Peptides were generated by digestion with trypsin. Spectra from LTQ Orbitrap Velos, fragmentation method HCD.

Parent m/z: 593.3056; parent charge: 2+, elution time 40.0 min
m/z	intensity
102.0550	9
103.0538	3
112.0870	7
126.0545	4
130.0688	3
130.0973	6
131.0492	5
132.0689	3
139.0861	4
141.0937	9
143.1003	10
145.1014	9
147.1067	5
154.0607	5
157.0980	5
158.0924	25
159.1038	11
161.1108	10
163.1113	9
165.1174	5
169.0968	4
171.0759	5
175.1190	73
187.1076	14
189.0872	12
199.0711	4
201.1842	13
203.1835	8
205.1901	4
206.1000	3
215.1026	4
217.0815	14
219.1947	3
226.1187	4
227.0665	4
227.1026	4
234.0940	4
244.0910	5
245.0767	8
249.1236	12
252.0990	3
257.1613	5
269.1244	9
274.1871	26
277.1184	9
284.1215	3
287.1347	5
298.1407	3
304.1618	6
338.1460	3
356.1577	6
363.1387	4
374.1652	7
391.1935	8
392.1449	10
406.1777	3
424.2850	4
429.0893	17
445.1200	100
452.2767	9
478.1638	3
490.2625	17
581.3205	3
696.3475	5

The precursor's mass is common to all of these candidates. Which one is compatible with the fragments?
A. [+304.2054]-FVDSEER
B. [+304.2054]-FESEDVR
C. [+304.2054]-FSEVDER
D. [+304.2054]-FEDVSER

Choice D, [+304.2054]-FEDVSER. Matching the b and y ions to the spectrum gives 3 for A, 4 for B, 3 for C and 7 for D.

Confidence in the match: 99%
Interpreted peaks:
mz,ion
175.1190,y1
158.0924,y1-NH3
490.2625,y4
452.2767,b1
102.0550,immonium E
391.1935,y3
112.0870,immonium R-NH3
374.1652,y3-NH3
304.1618,y2
696.3475,b3
287.1347,y2-NH3
424.2850,a1
581.3205,b2